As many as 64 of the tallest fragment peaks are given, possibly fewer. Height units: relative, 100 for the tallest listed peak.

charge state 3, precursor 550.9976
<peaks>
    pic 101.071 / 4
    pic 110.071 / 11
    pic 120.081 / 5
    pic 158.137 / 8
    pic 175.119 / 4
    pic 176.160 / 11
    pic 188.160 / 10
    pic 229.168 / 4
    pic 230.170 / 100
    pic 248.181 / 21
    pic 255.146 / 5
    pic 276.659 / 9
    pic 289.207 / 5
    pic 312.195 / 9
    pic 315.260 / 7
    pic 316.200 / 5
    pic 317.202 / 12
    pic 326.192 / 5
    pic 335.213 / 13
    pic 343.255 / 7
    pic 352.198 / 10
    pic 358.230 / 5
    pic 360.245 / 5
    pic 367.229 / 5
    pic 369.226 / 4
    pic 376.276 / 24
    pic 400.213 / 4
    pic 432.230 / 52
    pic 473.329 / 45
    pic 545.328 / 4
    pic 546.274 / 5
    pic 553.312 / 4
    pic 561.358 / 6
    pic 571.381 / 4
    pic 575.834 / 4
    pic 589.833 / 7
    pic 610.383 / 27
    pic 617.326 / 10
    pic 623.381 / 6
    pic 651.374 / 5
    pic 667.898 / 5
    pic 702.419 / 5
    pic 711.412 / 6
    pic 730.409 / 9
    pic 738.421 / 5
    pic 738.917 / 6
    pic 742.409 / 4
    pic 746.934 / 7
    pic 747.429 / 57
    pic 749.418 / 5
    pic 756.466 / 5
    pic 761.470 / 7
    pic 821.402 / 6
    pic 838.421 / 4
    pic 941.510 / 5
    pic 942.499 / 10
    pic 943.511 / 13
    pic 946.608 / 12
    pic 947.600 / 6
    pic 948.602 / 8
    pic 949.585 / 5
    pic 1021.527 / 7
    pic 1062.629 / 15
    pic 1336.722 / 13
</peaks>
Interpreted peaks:
  230.170 tag ion
  432.230 b2
  473.329 y2
  610.383 y6^2
  376.276 y1
  317.202 b1
  589.833 b6^2
  821.402 b5
  667.898 y7^2
  289.207 a1
  120.081 Imm-F
  546.274 b3
  101.071 Imm-Q
  545.328 prec-NH3^3
Possible sequences:
  (tmt)-SN(deam)NFQK(tmt)PK(tmt) (near certain, 99%)
Mods: a TMT 6/10/11-plex tag on the N-terminus, deamidation on N2, a TMT 6/10/11-plex tag on K6 and a TMT 6/10/11-plex tag on K8; Formula: C66[13C]12H126N15[15N]3O20; Calculated monoisotopic mass: 1649.9709 Da; Explained intensity: 42%; Bond coverage: 6 of 7; Residues the ladder does not order: F4-Q5

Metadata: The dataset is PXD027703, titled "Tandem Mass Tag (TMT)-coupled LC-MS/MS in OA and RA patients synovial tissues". The sample was obtained from Homo sapiens. The sample: run type: fraction series; material: synovial tissue; mixed groups: rheumatoid arthritis pools and osteoarthritis pools; extract: high pH reversed-phase peptide fraction. Digestion of the proteins employed trypsin. These are HCD spectra acquired on Q Exactive.